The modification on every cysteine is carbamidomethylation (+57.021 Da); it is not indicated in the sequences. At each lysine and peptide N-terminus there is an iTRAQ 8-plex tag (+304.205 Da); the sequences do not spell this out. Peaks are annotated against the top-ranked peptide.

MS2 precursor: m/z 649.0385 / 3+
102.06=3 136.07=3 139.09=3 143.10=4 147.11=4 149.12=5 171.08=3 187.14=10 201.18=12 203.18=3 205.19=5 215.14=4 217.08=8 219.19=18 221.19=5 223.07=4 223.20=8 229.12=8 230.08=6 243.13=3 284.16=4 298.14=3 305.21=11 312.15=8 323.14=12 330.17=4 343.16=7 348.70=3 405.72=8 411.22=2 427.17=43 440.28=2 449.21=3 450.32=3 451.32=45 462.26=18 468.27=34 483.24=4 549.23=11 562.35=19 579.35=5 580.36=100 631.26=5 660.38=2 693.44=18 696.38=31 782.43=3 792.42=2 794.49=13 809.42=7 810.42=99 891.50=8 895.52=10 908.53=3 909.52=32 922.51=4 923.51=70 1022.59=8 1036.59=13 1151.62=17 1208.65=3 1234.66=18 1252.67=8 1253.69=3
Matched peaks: immonium Y (136.07), int TI-CO (187.14), int TI (215.14), int DT (217.08), int ID (229.12), int DN (230.08), cleaved tag (305.21), int LDT-H2O (312.15), int LDT (330.17), int IDN (343.16), a1 (440.28), y1 (451.32), b1 (468.27), y2-H2O (562.35), y2 (580.36), y3 (693.44), b3 (696.38), a4 (782.43), y4 (794.49), b4 (810.42), y5-H2O (891.50), a5 (895.52), y5 (909.52), b5 (923.51), y6 (1022.59), b6 (1036.59), b7 (1151.62), b8-H2O (1234.66), b8 (1252.67)
Proposed peptides:
1. YIDNLLDTIQ[+0.9840]K (99%)
Modifications: deamidation on Q10; Monoisotopic mass: 1944.1029 Da; Matched intensity: 73%; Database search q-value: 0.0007; From protein: ATP synthase subunit b', chloroplastic (atpF2, A0T0E8); Residues: 116-126; Stretches of unproven order: I2-D3

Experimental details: The origin of the sample is Phaeodactylum tricornutum. Recorded for this sample: material: cells. The proteins had been digested by trypsin. Source instrument: LTQ Orbitrap Velos.